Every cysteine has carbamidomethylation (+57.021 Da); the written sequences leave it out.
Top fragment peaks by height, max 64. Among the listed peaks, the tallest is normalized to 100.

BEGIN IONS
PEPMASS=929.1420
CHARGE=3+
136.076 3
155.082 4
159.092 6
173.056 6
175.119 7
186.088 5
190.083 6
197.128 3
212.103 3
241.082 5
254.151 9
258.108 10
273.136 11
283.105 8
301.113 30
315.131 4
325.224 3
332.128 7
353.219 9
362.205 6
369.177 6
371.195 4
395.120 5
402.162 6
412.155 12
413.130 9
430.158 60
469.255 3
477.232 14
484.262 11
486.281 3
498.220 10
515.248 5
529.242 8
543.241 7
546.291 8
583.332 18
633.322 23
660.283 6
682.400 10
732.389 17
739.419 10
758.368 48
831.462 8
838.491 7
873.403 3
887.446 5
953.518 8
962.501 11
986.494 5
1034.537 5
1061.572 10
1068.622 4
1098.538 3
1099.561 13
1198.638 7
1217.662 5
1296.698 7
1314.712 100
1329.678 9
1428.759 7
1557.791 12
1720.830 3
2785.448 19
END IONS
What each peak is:
175.119	y1
212.103	y3²⁺
887.446	y9
1098.538	y11
1034.537	y21²⁺
159.092	W immonium
Leading candidate: IVGDVHPGVAEVAGWLSPNPGGVGPM[+15.9949]TR
Match confidence: weak
Precursor neutral mass: 2784.404 Da

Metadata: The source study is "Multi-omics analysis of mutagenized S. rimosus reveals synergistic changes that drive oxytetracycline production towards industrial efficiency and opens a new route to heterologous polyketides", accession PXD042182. The sample is from Streptomyces rimosus subsp. rimosus. enzyme=trypsin. Note that the instrument was Q Exactive HF. Charge deconvolution was applied to those fragments whose charge was readable.